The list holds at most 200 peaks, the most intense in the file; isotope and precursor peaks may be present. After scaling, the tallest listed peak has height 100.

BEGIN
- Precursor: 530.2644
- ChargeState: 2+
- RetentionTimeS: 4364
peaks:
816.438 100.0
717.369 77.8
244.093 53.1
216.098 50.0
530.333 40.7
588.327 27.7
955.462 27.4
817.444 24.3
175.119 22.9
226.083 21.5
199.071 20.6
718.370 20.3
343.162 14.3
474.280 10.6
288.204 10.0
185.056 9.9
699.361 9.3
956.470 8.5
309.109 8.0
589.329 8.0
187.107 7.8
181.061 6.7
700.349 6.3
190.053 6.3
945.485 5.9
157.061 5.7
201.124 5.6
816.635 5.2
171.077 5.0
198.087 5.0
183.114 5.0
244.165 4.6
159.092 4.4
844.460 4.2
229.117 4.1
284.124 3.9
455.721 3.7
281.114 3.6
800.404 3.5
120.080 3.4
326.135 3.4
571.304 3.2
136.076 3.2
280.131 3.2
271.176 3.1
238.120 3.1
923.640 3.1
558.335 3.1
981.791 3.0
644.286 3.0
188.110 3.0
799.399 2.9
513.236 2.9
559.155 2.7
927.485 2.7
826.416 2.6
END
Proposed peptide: NEVENWLR (confident)
Formula: C46H70N14O15 | Theoretical neutral mass: 1058.5145 Da | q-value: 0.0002 | Organism: Ramazzottius varieornatus
Labelled peaks:
816.438 → y6
717.369 → y5
244.093 → b2
216.098 → a2
588.327 → y4
817.444 → y6 13C
175.119 → y1
226.083 → b2-H2O
718.370 → y5 13C
343.162 → b3
474.280 → y3
288.204 → y2
699.361 → y5-H2O
589.329 → y4 13C
700.349 → y5-NH3
945.485 → y7
201.124 → internal EV-CO
159.092 → imm(W)
229.117 → internal EV
326.135 → b3-NH3
571.304 → y4-NH3
271.176 → y2-NH3

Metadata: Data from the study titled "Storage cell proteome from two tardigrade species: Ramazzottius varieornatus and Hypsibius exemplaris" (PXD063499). Species listed for the study: Ramazzottius varieornatus and Hypsibius exemplaris. The sample: material: storage cells; treatment: starved 48 h. Protein cleavage by trypsin. Instrument: Orbitrap Exploris 480; fragmentation: HCD.